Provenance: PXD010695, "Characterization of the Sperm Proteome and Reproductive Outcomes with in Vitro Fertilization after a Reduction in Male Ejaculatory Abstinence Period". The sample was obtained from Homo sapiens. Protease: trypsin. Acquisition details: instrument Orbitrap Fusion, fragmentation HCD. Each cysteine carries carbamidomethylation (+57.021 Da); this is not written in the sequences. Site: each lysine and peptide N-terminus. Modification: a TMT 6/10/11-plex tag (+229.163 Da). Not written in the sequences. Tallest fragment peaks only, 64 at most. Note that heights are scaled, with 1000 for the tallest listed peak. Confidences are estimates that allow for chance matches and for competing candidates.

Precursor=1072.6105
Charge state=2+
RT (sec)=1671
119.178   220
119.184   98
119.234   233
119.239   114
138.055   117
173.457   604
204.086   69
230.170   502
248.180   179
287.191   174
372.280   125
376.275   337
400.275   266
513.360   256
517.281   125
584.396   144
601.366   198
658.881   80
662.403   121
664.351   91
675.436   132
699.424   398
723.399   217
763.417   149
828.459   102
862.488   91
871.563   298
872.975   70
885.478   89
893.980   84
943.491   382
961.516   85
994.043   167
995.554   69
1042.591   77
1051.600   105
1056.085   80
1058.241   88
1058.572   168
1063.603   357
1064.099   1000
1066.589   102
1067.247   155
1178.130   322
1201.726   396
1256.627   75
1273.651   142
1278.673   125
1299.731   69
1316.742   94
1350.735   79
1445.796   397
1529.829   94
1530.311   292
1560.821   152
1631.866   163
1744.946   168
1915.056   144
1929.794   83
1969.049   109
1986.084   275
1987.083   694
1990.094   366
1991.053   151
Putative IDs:
  GILADEDSSRPVWLK - confident
Mods: only the fixed ones | Share of listed intensity explained: 52% | Cleavages seen: 10 of 14 | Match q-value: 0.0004 | From protein: Fatty acid synthase (FASN, P49327) | Residues whose order the peaks leave open: S8-R10, P11-V12, W13-L14
Peak assignments: 230.170 tag ion; 287.191 b1; 372.280 a2; 376.275 y1; 400.275 b2; 513.360 b3; 584.396 b4; 601.366 y8²⁺; 658.881 y9²⁺; 675.436 y3; 699.424 b5; 723.399 y10²⁺; 828.459 b6; 871.563 y5; 872.975 y13²⁺; 943.491 b7; 1063.603 precursor-H2O²⁺; 1064.099 precursor-NH3²⁺; 1201.726 y8; 1256.627 b10-NH3; 1273.651 b10; 1299.731 y9-NH3; 1316.742 y9; 1445.796 y10; 1560.821 y11; 1631.866 y12; 1744.946 y13